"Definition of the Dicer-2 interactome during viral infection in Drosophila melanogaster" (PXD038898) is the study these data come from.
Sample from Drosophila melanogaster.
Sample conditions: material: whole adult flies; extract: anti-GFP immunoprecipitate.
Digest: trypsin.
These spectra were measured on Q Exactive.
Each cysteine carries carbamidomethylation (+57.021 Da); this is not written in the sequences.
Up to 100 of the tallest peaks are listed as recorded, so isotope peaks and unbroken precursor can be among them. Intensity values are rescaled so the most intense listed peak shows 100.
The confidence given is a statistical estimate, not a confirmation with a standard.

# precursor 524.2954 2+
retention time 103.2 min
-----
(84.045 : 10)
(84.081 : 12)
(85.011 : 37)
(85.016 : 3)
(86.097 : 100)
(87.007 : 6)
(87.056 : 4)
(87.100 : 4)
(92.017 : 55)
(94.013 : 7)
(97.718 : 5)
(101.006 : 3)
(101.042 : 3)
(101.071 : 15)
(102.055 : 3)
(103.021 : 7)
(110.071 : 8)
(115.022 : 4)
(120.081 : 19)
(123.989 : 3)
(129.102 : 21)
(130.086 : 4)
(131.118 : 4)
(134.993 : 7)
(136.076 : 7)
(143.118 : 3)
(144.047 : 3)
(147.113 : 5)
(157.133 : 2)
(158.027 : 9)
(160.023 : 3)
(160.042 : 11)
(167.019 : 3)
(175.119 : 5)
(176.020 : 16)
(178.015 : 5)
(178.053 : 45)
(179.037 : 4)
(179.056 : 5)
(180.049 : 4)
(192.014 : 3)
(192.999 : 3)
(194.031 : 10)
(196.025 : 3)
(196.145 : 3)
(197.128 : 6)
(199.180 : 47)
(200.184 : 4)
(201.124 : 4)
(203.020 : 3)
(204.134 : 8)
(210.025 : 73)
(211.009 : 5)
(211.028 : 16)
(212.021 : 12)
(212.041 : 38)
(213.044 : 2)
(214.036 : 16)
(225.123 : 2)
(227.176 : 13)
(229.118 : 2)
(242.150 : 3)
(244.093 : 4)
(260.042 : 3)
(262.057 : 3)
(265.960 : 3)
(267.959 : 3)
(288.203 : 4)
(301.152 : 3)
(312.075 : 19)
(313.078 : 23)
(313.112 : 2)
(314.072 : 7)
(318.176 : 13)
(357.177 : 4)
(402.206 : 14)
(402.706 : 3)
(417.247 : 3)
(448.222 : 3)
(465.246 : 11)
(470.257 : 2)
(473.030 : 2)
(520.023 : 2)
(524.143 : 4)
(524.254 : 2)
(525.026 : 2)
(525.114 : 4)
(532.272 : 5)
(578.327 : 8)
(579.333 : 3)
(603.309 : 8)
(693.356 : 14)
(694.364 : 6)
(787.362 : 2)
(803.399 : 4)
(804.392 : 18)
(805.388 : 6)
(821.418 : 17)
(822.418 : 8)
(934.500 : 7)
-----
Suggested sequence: LLQDLFNGK
Confidence in the match: 0.99
Next best: none
PTMs: none
Monoisotopic mass: 1046.5760 Da
Bonds covered: 8 of 8
From protein: Heat shock 70 kDa protein cognate 4 (Hsc70-4, P11147)
Position in protein: 349-357
Taxon: Drosophila melanogaster
Peak assignments:
84.045	immonium Q-17
84.081	immonium K-17
86.097	immonium L/I
87.056	immonium N
87.100	immonium L/I isotope
101.071	immonium Q
120.081	immonium F
129.102	y1-18
130.086	y1-17
147.113	y1
199.180	a2
200.184	a2 isotope
204.134	y2
227.176	b2
301.152	y3-17
318.176	y3
357.177	int(LQD)
402.206	y7-18^2+
402.706	y7-18^2+ isotope
448.222	y4-17
465.246	y4
470.257	b4
578.327	y5
579.333	y5 isotope
693.356	y6
694.364	y6 isotope
803.399	y7-18
804.392	y7-17
805.388	y7-17 isotope
821.418	y7
822.418	y7 isotope
934.500	y8